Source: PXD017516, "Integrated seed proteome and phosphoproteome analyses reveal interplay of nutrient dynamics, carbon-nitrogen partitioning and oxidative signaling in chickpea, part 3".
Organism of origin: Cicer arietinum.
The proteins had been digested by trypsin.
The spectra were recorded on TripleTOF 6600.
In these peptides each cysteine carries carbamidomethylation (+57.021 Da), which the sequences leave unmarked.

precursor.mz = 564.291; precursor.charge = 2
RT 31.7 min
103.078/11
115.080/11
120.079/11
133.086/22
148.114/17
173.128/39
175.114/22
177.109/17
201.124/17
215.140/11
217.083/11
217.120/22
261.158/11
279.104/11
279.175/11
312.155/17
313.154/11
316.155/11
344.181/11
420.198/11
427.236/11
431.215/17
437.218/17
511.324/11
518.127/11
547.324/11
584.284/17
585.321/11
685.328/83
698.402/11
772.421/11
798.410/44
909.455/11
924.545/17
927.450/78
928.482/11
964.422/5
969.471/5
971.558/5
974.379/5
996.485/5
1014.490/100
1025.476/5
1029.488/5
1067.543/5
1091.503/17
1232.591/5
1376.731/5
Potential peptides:
- ISEITFFDR: very strong, 99%
Theoretical neutral mass: 1126.5659 Da; Explained intensity: 58%; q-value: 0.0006; From protein: Protein TOC75, chloroplastic (LOC101514388, A0A1S2YMU2); Residues: 164-172; Species: Cicer arietinum
Annotated peaks: imm F = 120.079, a2 = 173.128, b2 = 201.124, internal IT = 215.140, internal SE = 217.083, b3-18 = 312.155, internal EIT = 344.181, internal SEIT = 431.215, y3 = 437.218, y4 = 584.284, y5 = 685.328, y6 = 798.410, y7-18 = 909.455, y7 = 927.450, y8-18 = 996.485, y8 = 1014.490